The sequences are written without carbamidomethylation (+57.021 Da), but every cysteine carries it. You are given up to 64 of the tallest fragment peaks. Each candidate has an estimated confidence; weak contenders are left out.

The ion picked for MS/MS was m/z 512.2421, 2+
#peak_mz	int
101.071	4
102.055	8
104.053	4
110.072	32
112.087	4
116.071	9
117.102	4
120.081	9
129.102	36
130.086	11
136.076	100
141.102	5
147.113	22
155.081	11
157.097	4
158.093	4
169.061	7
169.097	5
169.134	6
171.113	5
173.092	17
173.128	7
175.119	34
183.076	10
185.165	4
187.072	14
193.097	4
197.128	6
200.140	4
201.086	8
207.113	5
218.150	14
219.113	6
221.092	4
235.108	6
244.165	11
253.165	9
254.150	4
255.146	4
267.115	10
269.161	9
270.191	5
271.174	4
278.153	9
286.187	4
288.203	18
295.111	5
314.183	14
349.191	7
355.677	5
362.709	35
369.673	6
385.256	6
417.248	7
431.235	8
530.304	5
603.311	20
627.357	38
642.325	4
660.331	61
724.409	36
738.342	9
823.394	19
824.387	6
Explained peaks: {"175.12": "y1 +R", "288.20": "y2 +L", "417.25": "y3 +E", "603.31": "y5 +GE", "660.33": "y6 +G", "823.39": "y7 +Y", "201.09": "b2 +EA", "158.09": "y1-17", "270.19": "y2-18", "271.17": "y2-17", "642.33": "y6-18", "183.08": "b2-18", "102.06": "a1", "173.09": "a2", "112.09": "immonium R-17", "136.08": "immonium Y"}
Best hit: EAYGGEELR
Certainty: confident
Formula: C43H66N12O17
Theoretical neutral mass: 1022.4669 Da
Mass error: +2.7 ppm
Explained intensity: 40%
Bond coverage: 6 of 8
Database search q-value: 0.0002
Protein match: methionine--tRNA ligase (NCU07451, Q7SF04)
Organism: Neurospora crassa

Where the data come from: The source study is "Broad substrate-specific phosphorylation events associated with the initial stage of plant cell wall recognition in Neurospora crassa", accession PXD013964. Taxonomy: Neurospora crassa. Sample details: strain: FGSC 2489; genotype: wild type; medium: Vogel's salts, pre-grown on 2% sucrose; treatment: glucomannodextrins; dose: 2 mM; time: 2 minute. Enzyme: trypsin. Measurements were performed with Q Exactive as the instrument.